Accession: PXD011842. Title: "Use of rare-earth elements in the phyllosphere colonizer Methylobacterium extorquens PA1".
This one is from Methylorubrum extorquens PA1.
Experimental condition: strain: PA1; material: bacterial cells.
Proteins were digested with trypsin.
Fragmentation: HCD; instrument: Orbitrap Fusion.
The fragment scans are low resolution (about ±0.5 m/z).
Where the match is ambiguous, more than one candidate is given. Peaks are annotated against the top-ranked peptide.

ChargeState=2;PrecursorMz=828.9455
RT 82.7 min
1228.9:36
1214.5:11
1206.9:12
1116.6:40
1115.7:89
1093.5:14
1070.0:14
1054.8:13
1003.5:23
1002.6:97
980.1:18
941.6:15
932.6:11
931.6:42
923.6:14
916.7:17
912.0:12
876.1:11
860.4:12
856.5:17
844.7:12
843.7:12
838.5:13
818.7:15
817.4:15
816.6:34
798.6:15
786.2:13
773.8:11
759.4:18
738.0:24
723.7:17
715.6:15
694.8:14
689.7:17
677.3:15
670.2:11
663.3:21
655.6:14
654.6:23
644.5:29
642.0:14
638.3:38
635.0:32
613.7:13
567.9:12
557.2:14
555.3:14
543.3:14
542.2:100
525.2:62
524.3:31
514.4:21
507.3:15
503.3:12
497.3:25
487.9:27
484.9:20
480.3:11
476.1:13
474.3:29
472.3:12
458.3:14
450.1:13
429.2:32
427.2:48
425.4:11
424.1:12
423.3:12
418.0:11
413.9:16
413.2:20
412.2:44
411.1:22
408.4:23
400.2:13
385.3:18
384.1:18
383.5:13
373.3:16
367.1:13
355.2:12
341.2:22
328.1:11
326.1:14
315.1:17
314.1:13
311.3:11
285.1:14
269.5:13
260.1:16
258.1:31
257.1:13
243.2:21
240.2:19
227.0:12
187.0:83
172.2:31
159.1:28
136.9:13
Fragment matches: 260.1 y2, 373.3 y3, 474.3 y4, 644.5 y6, 759.4 y7, 816.6 y8, 931.6 y9, 1002.6 y10, 1115.7 y11, 1228.9 y12, 187.0 b2, 258.1 b3, 315.1 b4, 429.2 b5, 542.2 b6, 243.2 y2-NH3, 355.2 y3-H2O, 240.2 b3-H2O, 411.1 b5-H2O, 412.2 b5-NH3, 524.3 b6-H2O, 525.2 b6-NH3, 638.3 b7-NH3, 159.1 a2, 514.4 a6, 543.3 b6 13C, 817.4 y8 13C, 932.6 y9 13C, 1003.5 y10 13C, 1116.6 y11 13C
Suggested sequence: DAAGNILADGDAVTLIK - 0.99
Calculated monoisotopic mass: 1655.8730 Da
Error: +2.1 ppm
Matched intensity: 49%
Cleavages seen: 13 of 16
Residues whose order the peaks leave open: D1-A2, A12-V13, I16-K17